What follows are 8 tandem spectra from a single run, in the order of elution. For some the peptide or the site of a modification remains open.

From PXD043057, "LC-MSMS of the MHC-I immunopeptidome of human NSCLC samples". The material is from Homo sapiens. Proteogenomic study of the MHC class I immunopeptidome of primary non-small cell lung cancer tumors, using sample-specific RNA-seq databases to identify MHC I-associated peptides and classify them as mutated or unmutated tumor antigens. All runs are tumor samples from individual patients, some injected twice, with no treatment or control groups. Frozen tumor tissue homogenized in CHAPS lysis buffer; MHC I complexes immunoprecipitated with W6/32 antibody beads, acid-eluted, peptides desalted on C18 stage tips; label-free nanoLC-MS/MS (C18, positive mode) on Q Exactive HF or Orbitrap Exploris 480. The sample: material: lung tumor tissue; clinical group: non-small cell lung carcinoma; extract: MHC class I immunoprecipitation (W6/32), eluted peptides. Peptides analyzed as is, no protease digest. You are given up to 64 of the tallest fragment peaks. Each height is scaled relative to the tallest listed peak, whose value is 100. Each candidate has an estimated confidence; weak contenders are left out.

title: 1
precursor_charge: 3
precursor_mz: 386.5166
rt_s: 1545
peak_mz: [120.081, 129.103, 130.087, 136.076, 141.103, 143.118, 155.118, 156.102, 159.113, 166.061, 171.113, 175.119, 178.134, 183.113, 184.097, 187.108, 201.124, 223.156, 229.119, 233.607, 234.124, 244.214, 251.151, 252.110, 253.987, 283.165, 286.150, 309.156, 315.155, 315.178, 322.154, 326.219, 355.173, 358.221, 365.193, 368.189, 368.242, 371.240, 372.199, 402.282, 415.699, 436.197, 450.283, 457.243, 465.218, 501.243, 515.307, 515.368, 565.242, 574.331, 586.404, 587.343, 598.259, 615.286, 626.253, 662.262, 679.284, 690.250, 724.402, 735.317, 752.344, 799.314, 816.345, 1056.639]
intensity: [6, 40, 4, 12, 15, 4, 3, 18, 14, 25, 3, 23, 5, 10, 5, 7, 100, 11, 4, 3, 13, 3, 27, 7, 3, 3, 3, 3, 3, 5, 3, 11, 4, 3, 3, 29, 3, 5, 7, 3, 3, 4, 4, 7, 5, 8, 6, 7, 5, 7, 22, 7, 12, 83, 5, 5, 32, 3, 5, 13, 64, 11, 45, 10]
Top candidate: DIIHNENM(ox)R
Reliability: 99%
Runners-up: none found
Error: -1.3 ppm
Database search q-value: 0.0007
Residues whose order the peaks leave open: D1-I2
Peak labels:
175.119: y(1)+
322.154: y(2)+
436.197: y(3)+
565.242: y(4)+
679.284: y(5)+
816.345: y(6)+
465.218: y(7)++
229.119: b(2)+
372.199: y(3)-CH4SO+
501.243: y(4)-CH4SO+
615.286: y(5)-CH4SO+
662.262: y(5)-NH3+
752.344: y(6)-CH4SO+
799.314: y(6)-NH3+
201.124: a(2)+
365.193: IHN internal

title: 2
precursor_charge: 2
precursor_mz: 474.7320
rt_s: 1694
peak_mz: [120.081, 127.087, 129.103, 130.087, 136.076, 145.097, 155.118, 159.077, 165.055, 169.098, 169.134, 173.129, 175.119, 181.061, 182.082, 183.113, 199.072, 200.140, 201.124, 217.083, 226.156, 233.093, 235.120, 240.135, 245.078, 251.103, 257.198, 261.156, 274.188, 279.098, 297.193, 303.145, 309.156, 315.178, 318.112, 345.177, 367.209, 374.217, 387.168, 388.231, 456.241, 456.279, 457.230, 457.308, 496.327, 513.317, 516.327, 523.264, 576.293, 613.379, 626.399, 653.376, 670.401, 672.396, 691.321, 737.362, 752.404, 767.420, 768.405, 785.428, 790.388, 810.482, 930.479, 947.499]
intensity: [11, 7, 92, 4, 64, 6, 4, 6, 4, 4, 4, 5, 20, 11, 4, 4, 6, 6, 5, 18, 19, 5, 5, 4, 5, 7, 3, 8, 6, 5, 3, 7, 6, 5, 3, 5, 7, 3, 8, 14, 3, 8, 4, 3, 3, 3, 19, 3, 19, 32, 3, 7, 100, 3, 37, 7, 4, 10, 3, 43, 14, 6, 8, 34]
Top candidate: GTVDCVQAR
Reliability: 90%
Runners-up: none found
Error: -0.0 ppm
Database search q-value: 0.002
Residues whose order the peaks leave open: G1-T2, C5-V6, Q7-A8
Peak labels:
175.119: y(1)+
374.217: y(3)+
576.293: y(5)+
691.321: y(6)+
790.388: y(7)+
159.077: b(2)+
240.135: b(3)-H2O+
Looks chimeric with: YDGPKNVR (2+), giving y(2)+ 274.188, b(2)+ 279.098, y(3)+ 388.231, y(4)+ 516.327, y(5)+ 613.379, y(6)+ 670.401, y(7)+ 785.428

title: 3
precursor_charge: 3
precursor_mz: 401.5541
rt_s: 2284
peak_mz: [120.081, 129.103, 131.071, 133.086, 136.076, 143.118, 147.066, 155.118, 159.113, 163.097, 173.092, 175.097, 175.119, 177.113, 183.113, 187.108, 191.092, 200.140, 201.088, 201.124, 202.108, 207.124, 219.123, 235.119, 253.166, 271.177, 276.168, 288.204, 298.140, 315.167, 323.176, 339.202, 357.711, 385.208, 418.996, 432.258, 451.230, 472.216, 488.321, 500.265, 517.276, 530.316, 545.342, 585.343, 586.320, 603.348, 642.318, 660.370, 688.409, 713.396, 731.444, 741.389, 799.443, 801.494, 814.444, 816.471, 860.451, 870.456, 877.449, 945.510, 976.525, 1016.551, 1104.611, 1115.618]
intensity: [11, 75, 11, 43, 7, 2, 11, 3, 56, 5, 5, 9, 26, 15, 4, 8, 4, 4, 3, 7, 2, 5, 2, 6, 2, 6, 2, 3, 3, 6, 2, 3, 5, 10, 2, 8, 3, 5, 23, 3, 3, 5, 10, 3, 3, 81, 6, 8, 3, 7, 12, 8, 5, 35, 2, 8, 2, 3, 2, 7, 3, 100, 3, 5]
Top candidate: SVAERDLGVTR
Reliability: 99%
Runners-up: none found
Error: -0.9 ppm
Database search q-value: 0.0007
Residues whose order the peaks leave open: G8-V9
Peak labels:
175.119: y(1)+
276.168: y(2)+
432.258: y(4)+
545.342: y(5)+
660.370: y(6)+
816.471: y(7)+
945.510: y(8)+
1016.551: y(9)+
1115.618: y(10)+
187.108: b(2)+
799.443: y(7)-NH3+
500.265: y(9)-NH3++
159.113: a(2)+
385.208: DLGV internal
472.216: AERD internal

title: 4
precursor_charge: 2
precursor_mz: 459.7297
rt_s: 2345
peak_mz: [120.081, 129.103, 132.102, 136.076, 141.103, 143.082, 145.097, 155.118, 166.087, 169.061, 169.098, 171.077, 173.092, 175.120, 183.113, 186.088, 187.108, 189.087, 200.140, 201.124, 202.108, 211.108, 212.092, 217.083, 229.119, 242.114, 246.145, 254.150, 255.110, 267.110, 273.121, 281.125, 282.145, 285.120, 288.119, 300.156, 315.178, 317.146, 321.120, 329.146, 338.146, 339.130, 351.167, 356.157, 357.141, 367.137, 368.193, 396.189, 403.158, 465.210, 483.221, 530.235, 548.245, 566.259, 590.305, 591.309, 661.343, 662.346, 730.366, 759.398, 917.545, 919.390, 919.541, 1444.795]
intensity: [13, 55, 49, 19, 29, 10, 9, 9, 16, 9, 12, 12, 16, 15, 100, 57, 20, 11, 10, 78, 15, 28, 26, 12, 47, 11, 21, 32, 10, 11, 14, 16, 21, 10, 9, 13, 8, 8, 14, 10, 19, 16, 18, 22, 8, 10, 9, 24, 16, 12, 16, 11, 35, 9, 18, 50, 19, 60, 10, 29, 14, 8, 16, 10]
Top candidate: EVANSTANL
Reliability: 75%
Runners-up: anything else 25%
Peak labels:
132.102: y(1)+
246.145: y(2)+
229.119: b(2)+
300.156: b(3)+
211.108: b(2)-H2O+
282.145: b(3)-H2O+
396.189: b(4)-H2O+
483.221: b(5)-H2O+
201.124: a(2)+
255.110: ANS-H2O internal
273.121: ANS internal

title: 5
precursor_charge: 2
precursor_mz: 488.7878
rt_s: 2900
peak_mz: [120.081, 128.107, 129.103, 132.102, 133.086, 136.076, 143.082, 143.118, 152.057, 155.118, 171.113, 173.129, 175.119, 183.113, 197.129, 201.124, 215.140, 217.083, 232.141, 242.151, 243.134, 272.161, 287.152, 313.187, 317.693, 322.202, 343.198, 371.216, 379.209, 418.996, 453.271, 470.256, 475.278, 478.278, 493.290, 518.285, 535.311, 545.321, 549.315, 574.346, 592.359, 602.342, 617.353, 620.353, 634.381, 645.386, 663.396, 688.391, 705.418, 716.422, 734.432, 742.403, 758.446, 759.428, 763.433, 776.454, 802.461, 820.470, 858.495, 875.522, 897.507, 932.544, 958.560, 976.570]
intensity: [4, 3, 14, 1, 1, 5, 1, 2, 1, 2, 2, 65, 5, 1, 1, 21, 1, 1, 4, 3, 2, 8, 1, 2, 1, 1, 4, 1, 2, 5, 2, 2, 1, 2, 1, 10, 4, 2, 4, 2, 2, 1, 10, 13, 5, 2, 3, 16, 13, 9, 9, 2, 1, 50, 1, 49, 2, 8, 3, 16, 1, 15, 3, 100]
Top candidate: TVAAVFRGR
Reliability: 99%
Runners-up: none found
Error: -0.4 ppm
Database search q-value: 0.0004
Residues whose order the peaks leave open: F6-R7
Peak labels:
175.119: y(1)+
232.141: y(2)+
535.311: y(4)+
634.381: y(5)+
317.693: y(5)++
705.418: y(6)+
776.454: y(7)+
875.522: y(8)+
201.124: b(2)+
272.161: b(3)+
343.198: b(4)+
802.461: b(8)+
371.216: y(3)-NH3+
518.285: y(4)-NH3+
617.353: y(5)-NH3+
688.391: y(6)-NH3+
759.428: y(7)-NH3+
858.495: y(8)-NH3+
183.113: b(2)-H2O+
173.129: a(2)+
976.570: prec+
143.082: AA internal
143.118: VA-CO internal
171.113: VA internal
242.151: VAA internal
120.081: imm F

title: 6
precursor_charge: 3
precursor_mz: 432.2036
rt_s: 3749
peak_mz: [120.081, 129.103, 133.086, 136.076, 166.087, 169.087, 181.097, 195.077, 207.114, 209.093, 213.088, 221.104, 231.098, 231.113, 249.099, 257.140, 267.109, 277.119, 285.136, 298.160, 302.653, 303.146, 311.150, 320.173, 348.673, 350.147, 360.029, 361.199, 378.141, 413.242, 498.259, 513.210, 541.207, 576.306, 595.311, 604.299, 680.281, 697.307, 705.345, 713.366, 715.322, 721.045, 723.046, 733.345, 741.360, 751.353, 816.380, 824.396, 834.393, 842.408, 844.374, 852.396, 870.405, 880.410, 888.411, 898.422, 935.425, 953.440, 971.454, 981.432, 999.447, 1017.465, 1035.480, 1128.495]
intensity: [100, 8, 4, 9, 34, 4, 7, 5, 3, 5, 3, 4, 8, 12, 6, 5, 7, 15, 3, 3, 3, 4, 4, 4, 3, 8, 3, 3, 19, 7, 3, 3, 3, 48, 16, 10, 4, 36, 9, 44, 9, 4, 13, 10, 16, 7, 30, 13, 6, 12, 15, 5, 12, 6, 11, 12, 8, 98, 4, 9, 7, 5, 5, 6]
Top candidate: unidentified

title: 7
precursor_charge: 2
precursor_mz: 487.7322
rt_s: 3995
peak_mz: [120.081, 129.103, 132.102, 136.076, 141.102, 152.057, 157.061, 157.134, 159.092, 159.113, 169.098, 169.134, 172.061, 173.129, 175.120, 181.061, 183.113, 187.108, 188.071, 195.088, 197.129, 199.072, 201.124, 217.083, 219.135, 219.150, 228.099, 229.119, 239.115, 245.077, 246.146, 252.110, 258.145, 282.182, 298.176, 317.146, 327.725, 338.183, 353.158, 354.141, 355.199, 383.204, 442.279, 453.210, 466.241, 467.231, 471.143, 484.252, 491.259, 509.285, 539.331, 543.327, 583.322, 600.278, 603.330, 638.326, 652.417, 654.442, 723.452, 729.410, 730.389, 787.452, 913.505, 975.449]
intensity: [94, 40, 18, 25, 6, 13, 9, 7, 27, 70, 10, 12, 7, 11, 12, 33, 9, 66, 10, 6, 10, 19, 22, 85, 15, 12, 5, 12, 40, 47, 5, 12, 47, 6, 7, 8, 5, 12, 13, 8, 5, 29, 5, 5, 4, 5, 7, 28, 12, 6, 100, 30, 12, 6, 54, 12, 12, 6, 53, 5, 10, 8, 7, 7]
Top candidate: DEFVTHNL
Reliability: 99%
Runners-up: none found
Error: -0.7 ppm
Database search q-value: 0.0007
Residues whose order the peaks leave open: D1-E2
Peak labels:
132.102: y(1)+
246.146: y(2)+
383.204: y(3)+
484.252: y(4)+
583.322: y(5)+
730.389: y(6)+
245.077: b(2)+
229.119: y(2)-NH3+
466.241: y(4)-H2O+
467.231: y(4)-NH3+
217.083: a(2)+
338.183: VTH internal
353.158: THN internal
120.081: imm F

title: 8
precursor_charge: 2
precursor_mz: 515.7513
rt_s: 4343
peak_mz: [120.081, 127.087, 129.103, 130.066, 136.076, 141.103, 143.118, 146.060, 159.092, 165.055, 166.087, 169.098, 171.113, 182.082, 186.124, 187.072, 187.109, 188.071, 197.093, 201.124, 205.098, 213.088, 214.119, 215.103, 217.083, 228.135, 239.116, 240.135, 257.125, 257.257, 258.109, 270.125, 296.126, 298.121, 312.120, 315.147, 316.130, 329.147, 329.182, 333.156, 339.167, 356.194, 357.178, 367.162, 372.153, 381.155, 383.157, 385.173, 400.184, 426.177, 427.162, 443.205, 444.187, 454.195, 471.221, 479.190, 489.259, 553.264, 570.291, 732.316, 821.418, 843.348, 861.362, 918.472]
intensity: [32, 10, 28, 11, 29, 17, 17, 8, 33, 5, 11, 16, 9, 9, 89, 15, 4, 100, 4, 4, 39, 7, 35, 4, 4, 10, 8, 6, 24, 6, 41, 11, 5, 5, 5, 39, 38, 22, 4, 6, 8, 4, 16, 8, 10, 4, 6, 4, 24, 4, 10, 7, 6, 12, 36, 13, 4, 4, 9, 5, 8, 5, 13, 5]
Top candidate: NVDAAVQQW
Reliability: 99%
Runners-up: none found
Error: +0.1 ppm
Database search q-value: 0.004
Residues whose order the peaks leave open: N1-V2
Peak labels:
205.098: y(1)+
333.156: y(2)+
214.119: b(2)+
329.147: b(3)+
400.184: b(4)+
471.221: b(5)+
570.291: b(6)+
315.147: y(2)-H2O+
316.130: y(2)-NH3+
443.205: y(3)-H2O+
444.187: y(3)-NH3+
197.093: b(2)-NH3+
312.120: b(3)-NH3+
383.157: b(4)-NH3+
454.195: b(5)-NH3+
553.264: b(6)-NH3+
186.124: a(2)+
258.109: DAA internal
356.194: VQQ internal
357.178: VDAA internal
159.092: imm W